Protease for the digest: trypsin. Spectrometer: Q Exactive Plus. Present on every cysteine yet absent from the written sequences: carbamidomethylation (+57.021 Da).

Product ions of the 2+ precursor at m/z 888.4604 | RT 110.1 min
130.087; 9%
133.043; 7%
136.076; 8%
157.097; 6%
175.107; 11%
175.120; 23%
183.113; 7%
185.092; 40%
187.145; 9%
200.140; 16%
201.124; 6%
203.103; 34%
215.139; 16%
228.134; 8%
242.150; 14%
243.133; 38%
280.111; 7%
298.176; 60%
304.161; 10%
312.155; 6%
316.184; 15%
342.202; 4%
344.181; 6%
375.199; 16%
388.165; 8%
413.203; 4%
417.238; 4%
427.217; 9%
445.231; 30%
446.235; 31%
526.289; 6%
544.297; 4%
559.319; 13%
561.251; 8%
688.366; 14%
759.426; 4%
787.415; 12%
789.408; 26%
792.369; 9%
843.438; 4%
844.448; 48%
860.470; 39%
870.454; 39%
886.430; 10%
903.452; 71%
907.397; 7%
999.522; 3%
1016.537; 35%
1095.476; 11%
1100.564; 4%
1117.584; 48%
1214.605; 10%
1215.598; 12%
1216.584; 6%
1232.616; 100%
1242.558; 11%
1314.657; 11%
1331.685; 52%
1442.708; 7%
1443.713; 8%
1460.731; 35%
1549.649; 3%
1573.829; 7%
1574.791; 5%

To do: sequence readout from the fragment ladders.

The neutral mass is 1774.906 Da for the 2+ precursor at m/z 888.4604.

Starting from water plus a proton (19.018), the y series reads from the C-terminus:
y1 175.120: +156.102 = R
y2 304.161: +129.041 = E
y3 375.199: +71.038 = A
y4 446.235: +71.036 = A
y5 559.319: +113.084 = L/I
y6 688.366: +129.047 = E
y7 789.408: +101.042 = T
y8 903.452: +114.044 = N
y9 1016.537: +113.085 = L/I
y10 1117.584: +101.047 = T
y11 1232.616: +115.032 = D
y12 1331.685: +99.069 = V
y13 1460.731: +129.046 = a mass that would fit E
y14 1573.829: +113.098 = L/I
From the last y ion up to MH+: 202.08 = maybe A + M, or T + T; order not shown

b-ion series, N-terminus onward, starting at 1.007 (a proton):
b2 203.103: +202.096 = maybe A + M, or T + T; order not shown
b3 316.184: +113.081 = L/I
b4 445.231: +129.047 = a mass that would fit E
b5 544.297: +99.066 = V

So far the sequence reads {202.096}L{129.047}VDTLNTELAAER, with masses in place of the unread parts. Any L could be I.

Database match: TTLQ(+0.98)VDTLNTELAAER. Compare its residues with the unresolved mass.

Gap 202.096 -> TT (202.095)
Gap 129.047 -> Q(+0.98) (129.043)
Peptide mass: 1774.895 Da (calculated).

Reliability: 90%
Matched peaks: 175.11 a2 | 175.12 y1 | 185.09 b2-H2O | 187.15 internal TL-CO | 200.14 internal LN-CO | 203.10 b2 | 215.14 internal TL | 228.13 internal LN | 243.13 internal LQ(+0.98) | 298.18 b3-H2O | 304.16 y2 | 316.18 b3 | 342.20 internal LQ(+0.98)V | 344.18 internal TLQ(+0.98) | 375.20 y3 | 417.24 a4 | 427.22 b4-H2O | 445.23 b4 | 446.24 y4 | 526.29 b5-H2O | 544.30 b5 | 559.32 y5 | 688.37 y6 | 787.42 y14 2+ | 789.41 y7 | 886.43 y8-NH3 | 903.45 y8 | 999.52 y9-NH3 | 1016.54 y9 | 1100.56 y10-NH3 | 1117.58 y10 | 1214.61 y11-H2O | 1215.60 y11-NH3 | 1232.62 y11 | 1314.66 y12-NH3 | 1331.69 y12 | 1442.71 y13-H2O | 1443.71 y13-NH3 | 1460.73 y13 | 1573.83 y14